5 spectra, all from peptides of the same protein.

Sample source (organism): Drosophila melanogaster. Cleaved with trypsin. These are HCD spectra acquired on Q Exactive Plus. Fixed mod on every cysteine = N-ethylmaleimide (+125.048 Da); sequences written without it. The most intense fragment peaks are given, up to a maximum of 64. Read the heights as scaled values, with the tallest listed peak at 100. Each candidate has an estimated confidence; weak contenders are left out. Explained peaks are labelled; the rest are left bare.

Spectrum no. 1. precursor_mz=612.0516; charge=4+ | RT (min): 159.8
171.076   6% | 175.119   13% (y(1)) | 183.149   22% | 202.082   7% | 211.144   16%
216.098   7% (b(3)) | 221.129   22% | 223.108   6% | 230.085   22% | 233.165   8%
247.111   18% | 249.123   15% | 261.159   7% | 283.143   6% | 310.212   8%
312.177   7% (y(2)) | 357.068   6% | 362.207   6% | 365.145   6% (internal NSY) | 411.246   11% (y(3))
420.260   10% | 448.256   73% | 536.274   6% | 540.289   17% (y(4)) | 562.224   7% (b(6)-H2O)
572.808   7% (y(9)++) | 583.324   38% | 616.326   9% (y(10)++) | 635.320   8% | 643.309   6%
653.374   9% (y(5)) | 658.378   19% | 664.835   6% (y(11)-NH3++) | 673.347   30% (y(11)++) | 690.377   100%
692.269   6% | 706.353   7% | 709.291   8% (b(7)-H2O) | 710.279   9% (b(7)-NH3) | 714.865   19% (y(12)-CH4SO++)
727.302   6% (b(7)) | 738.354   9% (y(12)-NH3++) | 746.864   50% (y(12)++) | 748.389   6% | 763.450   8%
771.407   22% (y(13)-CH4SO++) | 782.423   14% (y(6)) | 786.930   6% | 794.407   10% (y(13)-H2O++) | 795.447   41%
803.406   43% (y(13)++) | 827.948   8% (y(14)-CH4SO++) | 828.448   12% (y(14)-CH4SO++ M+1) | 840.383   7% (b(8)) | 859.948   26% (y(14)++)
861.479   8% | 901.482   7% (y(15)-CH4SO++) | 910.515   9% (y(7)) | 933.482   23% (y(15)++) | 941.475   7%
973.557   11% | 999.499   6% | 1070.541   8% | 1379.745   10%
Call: SGANSYFLLM[Oxidation]NSSFKEIEVHR
Chance of being right: 99%
Probable second peptide in the scan: VM[Oxidation]PIPLVANHLEAIM[Oxidation]R (3+), giving b(2) = 247.111 | y(5) = 635.320 | y(8) = 999.499 | y(9) = 1070.541 | y(12) = 1379.745

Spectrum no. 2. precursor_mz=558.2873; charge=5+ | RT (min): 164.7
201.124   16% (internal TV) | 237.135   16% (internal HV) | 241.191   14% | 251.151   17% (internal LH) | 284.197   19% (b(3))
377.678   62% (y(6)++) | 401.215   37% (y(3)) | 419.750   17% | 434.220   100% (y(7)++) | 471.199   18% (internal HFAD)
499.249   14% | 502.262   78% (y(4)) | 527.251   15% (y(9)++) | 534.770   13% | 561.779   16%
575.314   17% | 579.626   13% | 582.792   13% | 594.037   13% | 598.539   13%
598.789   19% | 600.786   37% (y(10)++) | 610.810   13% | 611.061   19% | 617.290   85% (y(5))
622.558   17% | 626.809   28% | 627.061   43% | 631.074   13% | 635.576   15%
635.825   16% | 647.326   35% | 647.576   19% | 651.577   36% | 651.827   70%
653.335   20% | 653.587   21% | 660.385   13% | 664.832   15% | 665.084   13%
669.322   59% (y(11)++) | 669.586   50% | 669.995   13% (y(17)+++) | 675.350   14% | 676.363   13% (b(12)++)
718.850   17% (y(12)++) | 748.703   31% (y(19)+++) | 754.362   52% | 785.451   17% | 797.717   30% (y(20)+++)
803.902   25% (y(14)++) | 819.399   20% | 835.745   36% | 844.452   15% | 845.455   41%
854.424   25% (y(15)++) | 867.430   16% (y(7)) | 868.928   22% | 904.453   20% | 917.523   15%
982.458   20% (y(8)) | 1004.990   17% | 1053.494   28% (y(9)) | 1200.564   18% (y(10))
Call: IAVLM[Oxidation]HVYHTVAVHFADLHDTPER
Chance of being right: 99%

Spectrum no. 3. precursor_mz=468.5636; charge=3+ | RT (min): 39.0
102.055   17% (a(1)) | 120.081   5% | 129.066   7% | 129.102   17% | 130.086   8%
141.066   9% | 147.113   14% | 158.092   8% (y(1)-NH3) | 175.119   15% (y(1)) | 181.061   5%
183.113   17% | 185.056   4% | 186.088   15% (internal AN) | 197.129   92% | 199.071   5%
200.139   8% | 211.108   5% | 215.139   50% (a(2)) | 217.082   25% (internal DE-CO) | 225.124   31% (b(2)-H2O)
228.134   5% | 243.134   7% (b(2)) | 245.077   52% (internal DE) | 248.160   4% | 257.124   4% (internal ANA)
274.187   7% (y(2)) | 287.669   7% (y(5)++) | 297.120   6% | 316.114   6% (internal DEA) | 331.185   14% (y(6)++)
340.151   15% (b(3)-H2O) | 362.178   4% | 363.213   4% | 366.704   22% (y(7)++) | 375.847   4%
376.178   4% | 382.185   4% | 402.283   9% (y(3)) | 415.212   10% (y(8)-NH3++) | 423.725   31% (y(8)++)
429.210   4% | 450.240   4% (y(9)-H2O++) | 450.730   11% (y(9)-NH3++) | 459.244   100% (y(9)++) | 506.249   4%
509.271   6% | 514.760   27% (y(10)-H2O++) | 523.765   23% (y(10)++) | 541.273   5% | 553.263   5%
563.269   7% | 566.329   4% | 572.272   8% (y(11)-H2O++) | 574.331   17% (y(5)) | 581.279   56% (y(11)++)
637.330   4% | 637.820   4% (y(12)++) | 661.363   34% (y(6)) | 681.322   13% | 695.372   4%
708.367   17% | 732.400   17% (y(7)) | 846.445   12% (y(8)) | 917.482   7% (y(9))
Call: ELDEANASGDKVR
Chance of being right: 99%

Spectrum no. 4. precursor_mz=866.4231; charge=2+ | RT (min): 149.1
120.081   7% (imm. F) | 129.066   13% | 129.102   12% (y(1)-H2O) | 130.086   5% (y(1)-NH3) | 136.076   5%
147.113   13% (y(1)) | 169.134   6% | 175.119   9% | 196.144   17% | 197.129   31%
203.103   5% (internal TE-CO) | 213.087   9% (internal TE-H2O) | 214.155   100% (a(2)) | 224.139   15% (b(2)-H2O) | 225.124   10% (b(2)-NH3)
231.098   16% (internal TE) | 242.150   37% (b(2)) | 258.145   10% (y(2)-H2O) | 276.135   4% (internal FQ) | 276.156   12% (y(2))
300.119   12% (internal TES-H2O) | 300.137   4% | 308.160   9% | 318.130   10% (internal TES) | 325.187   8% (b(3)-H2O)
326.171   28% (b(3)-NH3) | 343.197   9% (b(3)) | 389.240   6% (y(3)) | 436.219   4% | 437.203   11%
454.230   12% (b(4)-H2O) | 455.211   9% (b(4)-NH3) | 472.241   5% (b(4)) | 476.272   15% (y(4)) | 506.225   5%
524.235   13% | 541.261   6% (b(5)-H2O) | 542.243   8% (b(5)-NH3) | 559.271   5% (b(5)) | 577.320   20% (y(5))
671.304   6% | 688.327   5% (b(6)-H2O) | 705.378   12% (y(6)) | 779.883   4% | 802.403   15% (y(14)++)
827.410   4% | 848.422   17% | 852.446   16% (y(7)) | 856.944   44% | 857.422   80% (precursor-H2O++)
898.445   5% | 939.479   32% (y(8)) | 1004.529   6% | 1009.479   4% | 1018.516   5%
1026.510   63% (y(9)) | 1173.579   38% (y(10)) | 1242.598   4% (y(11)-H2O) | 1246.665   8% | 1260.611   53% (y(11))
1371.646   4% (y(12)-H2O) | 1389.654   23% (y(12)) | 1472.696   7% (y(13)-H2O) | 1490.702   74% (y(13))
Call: QITESFSSFQTSLEK
Chance of being right: 99%

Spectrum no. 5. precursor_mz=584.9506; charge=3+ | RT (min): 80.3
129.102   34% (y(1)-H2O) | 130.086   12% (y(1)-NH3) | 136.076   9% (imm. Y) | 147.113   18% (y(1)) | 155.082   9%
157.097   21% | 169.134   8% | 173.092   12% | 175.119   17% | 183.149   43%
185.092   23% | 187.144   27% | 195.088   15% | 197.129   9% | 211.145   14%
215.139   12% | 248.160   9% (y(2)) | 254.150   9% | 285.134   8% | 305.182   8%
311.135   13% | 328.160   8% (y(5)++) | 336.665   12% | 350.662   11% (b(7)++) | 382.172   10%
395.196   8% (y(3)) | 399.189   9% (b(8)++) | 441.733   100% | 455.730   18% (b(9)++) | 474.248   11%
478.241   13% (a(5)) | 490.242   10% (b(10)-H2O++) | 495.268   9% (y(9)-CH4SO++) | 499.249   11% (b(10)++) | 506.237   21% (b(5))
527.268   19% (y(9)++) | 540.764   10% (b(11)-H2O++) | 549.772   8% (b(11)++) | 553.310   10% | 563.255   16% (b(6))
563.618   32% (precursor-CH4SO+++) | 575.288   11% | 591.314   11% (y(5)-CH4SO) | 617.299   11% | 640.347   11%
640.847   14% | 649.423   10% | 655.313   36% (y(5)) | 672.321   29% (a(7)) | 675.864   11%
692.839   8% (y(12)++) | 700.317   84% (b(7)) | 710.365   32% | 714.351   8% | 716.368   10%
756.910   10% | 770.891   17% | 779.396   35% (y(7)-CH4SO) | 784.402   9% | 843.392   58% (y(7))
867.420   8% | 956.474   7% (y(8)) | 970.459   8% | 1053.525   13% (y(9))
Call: [Gln->pyro-Glu]-QGSLHGHPISTPYM[Oxidation]TK
Chance of being right: 99%

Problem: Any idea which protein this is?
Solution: Acetyl-CoA carboxylase, isoform A (Acc, A1Z784).